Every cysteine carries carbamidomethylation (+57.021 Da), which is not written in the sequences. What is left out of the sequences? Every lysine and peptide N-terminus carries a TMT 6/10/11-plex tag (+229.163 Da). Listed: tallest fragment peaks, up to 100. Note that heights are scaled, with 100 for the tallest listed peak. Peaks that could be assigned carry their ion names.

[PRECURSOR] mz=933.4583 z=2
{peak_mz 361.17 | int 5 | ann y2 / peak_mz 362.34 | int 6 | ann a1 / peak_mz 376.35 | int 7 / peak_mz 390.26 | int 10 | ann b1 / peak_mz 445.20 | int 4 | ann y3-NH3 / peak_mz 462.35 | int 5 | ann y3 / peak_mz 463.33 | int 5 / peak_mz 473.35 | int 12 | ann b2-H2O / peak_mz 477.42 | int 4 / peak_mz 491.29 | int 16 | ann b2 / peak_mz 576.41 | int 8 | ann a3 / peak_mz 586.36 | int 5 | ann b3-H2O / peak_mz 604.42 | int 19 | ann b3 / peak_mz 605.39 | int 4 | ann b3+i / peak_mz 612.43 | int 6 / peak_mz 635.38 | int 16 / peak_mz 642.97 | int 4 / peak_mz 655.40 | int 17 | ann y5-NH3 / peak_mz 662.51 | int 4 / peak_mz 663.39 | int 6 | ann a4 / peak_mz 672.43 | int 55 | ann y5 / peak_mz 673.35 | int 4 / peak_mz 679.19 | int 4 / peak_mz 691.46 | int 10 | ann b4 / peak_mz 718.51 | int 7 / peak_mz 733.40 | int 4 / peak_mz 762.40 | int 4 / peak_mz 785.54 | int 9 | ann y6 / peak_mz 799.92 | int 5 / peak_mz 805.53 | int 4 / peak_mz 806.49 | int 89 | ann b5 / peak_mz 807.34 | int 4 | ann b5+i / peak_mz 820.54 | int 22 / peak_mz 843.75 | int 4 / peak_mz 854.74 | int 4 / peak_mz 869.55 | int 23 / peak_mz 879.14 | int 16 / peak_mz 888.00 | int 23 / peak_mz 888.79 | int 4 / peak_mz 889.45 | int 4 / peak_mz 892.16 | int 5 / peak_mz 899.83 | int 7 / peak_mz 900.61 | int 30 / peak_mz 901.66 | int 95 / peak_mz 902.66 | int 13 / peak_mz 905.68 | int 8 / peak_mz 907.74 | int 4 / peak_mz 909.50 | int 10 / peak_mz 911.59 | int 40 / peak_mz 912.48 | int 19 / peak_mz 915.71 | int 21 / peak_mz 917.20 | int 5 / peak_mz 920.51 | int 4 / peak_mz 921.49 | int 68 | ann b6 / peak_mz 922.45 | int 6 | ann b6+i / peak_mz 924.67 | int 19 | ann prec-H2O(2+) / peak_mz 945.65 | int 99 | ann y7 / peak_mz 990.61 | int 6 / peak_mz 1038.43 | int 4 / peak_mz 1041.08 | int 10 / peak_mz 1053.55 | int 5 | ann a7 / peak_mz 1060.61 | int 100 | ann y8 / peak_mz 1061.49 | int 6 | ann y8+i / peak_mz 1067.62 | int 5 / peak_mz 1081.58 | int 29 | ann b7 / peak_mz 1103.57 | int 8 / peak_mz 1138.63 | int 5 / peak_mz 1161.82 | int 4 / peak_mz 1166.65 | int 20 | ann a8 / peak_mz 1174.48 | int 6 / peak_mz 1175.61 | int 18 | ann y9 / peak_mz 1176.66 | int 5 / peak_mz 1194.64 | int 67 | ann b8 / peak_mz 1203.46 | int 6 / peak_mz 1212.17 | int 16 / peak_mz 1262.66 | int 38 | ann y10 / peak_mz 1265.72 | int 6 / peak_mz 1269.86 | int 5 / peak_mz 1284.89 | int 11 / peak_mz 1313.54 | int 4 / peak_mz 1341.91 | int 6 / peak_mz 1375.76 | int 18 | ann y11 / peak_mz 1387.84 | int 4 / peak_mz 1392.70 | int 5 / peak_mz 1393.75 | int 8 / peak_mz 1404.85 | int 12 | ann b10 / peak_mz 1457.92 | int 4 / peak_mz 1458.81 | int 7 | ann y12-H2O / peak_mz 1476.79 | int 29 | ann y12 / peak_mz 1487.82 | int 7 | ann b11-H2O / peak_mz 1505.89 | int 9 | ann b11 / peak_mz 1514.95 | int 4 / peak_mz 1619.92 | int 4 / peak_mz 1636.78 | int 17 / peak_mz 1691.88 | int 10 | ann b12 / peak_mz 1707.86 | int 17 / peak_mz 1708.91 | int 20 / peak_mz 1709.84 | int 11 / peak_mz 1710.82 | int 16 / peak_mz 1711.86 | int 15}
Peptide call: CTLSDDCIPLTWR (high, 99%)
PTMs: only the fixed ones
Molecular formula: C77[13C]4H129N20[15N]O25S2
Share of listed intensity explained: 56%
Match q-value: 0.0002
Source protein: CD320 antigen (CD320, Q9NPF0)
Precursor neutral mass: 1864.902 Da

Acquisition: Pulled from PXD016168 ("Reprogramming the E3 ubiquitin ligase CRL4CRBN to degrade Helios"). Sample origin: Homo sapiens. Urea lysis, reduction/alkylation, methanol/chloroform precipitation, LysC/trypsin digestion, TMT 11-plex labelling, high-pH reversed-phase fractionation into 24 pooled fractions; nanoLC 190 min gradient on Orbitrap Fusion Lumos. Conditions of this sample: run type: fraction series; strain: Jurkat; material: cells; health: T-cell acute lymphoblastic leukemia cell line; time: 4 hours; tmt channels: vehicle (DMSO) x3, ALV1 1 µM, ALV2 1 µM; fraction: 20. For digestion, trypsin was used. Instrument = Orbitrap Fusion Lumos; fragmentation = CID. The fragment scans are low resolution (about ±0.5 m/z).